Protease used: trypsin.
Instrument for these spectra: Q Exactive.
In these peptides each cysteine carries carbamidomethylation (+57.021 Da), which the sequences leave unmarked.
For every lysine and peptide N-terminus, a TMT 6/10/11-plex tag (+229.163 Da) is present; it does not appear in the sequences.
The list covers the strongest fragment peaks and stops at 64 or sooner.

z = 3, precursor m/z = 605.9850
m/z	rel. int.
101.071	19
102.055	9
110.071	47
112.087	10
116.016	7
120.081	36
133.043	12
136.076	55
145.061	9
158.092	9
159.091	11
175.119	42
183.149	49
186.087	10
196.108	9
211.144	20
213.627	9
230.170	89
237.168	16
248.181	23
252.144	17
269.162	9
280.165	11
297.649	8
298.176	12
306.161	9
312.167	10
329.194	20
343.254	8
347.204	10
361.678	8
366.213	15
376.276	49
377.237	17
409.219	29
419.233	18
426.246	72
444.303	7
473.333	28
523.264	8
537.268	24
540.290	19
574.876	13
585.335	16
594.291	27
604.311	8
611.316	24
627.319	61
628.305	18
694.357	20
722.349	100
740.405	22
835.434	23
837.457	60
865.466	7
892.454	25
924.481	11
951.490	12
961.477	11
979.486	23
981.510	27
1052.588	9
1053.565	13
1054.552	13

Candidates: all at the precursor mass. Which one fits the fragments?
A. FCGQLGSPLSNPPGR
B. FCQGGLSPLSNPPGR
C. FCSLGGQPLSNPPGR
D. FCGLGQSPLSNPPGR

Result: A, FCGQLGSPLSNPPGR.

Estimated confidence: 99%
Peaks accounted for: {"175.119": "y1", "329.194": "y3", "426.246": "y4", "213.627": "y4 2+", "540.290": "y5", "627.319": "y6", "740.405": "y7", "837.457": "y8", "419.233": "y8 2+", "924.481": "y9", "981.510": "y10", "377.237": "b1", "537.268": "b2", "594.291": "b3", "722.349": "b4", "835.434": "b5", "892.454": "b6", "979.486": "b7", "158.092": "y1-NH3", "312.167": "y3-NH3", "409.219": "y4-NH3", "523.264": "y5-NH3", "961.477": "b7-H2O", "694.357": "a4", "951.490": "a7", "145.061": "GS internal", "183.149": "PL-CO internal", "186.087": "GQ internal", "211.144": "PL internal", "280.165": "SPL-H2O internal", "298.176": "SPL internal", "101.071": "Q immonium", "112.087": "R-NH3 immonium", "120.081": "F immonium", "133.043": "C(cam) immonium", "230.170": "tag ion"}